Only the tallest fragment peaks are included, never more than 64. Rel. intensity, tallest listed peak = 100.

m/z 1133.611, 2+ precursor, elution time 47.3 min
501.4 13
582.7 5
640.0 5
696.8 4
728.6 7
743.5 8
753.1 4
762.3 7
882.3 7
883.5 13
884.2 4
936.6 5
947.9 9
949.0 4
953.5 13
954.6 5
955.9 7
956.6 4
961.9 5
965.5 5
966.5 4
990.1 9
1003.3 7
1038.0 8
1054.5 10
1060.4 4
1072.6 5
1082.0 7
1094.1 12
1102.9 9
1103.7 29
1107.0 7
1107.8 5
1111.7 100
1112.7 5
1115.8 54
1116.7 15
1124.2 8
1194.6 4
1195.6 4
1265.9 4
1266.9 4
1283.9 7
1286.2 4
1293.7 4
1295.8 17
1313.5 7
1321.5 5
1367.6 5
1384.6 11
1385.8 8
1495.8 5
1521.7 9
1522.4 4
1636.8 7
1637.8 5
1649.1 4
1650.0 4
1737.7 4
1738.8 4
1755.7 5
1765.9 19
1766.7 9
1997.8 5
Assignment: IRLQAYHTQTTPLIEYYR [very high, 99%]
PTMs: none
Calculated monoisotopic mass: 2265.1906 Da
Source protein: Adenylate kinase 2, mitochondrial (AK2, P54819)
Organism: Homo sapiens
Order not fixed by the main ion series: I1-Q4, A5-Y6, T8-Q9, P12-L13, Y16-R18
Assignments:
501.4: y3
743.5: y5
953.5: y7
1054.5: y8
1384.6: y11
1521.7: y12
1755.7: y14
882.3: b7
1111.7: b9
1313.5: b11
1636.8: b14
1765.9: b15
883.5: b15^2+
936.6: y7-NH3
1367.6: y11-NH3
1737.7: y14-H2O
990.1: y16-H2O^2+
965.5: b8-H2O
1194.6: b10-H2O
1195.6: b10-NH3
1295.8: b11-H2O
1495.8: a13
1124.2: p-H2O^2+
954.6: y7 M+1
1112.7: b9 M+1
1385.8: y11 M+1
1637.8: b14 M+1

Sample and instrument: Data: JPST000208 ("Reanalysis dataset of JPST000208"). The sample was obtained from Homo sapiens. Conditions of this sample: material: cultured cells; health: colorectal cancer; mixed cell lines: SW480 (non-metastatic) and SW620 (metastatic). Protease for the digest: trypsin. The measurements were made on LTQ Orbitrap Velos. Fragment tolerance: 0.5 m/z.